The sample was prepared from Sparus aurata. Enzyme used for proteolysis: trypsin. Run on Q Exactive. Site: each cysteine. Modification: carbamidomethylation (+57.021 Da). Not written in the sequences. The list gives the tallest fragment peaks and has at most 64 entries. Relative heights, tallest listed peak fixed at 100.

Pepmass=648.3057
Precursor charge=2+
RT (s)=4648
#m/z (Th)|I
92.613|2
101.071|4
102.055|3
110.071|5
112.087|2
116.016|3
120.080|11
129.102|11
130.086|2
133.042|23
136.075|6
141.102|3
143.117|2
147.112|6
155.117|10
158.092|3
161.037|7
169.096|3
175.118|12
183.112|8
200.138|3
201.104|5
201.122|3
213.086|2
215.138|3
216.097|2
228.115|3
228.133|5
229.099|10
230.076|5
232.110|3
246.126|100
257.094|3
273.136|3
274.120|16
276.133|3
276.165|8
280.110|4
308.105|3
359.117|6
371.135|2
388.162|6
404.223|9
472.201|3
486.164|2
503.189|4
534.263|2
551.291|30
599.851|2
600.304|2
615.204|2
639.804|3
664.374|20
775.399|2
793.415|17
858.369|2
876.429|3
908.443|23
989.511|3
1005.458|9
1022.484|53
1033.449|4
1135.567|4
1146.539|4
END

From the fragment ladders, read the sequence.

Precursor (2+) at m/z 648.3057: neutral mass 1294.597 Da.

The y ions, taken from the C-terminus, build up from water plus a proton (19.018):
y1 175.118: +156.100 = R
y2 276.165: +101.047 = T
y3 404.223: +128.058 = Q
y4 551.291: +147.068 = F
y5 664.374: +113.083 = L/I
y6 793.415: +129.041 = E
y7 908.443: +115.028 = D
y8 1022.484: +114.041 = N
y9 1135.567: +113.083 = L/I
Interval from the last y ion to the full peptide (MH+): 160.04 = C(+57.02)

The b-ion series, read from the N-terminus, with a start of 1.007 (one proton):
b2 274.120: +273.113 = a mass that would fit C(+57.02) + L/I, or S + W
b3 388.162: +114.042 = N
b4 503.189: +115.027 = D

CLNDEIFQTR, calculated mass 1294.598 Da, is the peptide that was matched. The steps do not tell L from I, so the letters chosen there are not shown by the ladders.

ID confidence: 99%
Explained peaks: 246.126 -> a2 | 1022.484 -> y8 | 551.291 -> y4 | 133.042 -> a1 | 908.443 -> y7 | 664.374 -> y5 | 793.415 -> y6 | 274.120 -> b2 | 175.118 -> y1 | 120.080 -> imm(F) | 404.223 -> y3 | 1005.458 -> y8-NH3 | 276.165 -> y2 | 388.162 -> b3 | 359.117 -> int. NDE | 228.133 -> int. LN | 230.076 -> int. ND | 1135.567 -> y9 | 101.071 -> imm(Q) | 503.189 -> b4 | 102.055 -> imm(E) | 472.201 -> int. LNDE | 200.138 -> int. LN-CO | 158.092 -> y1-NH3 | 276.133 -> int. FQ | 775.399 -> y6-H2O | 534.263 -> y4-NH3 | 371.135 -> b3-NH3 | 112.087 -> imm(R-NH3) | 486.164 -> b4-NH3 | 615.204 -> b5-NH3